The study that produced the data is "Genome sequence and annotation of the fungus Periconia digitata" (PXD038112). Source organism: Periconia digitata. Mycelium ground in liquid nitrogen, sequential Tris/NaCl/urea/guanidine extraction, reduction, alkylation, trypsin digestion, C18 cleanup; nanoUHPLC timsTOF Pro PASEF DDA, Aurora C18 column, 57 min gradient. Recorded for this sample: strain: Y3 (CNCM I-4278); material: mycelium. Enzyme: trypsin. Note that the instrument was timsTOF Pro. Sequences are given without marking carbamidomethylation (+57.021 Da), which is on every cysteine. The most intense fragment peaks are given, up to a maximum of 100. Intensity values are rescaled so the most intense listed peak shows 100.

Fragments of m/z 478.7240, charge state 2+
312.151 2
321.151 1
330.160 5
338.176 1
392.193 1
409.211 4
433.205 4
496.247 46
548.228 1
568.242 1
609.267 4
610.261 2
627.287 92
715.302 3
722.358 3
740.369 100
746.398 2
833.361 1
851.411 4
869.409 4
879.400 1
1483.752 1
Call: SELMSAYR (almost certain)
Elemental formula: C40H65N11O14S
Monoisotopic mass: 955.4433 Da
Precursor error: -10.3 ppm
Backbone bonds with an ion: 6 of 7
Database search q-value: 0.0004
Taxon: Periconia digitata
Measured neutral mass: 955.433 Da
Cleavage: one end was not made by the enzyme
Peaks accounted for: y2 +YR (338.176); y3 +A (409.211); y4 +S (496.247); y5 +M (627.287); y6 +L (740.369); y7 +E (869.409); b3 +SEL (330.160); b5 +MS (548.228); y2-NH3 (321.151); y3-NH3 (392.193); y5-H2O (609.267); y5-NH3 (610.261); y6-H2O (722.358); y7-H2O (851.411); b3-H2O (312.151)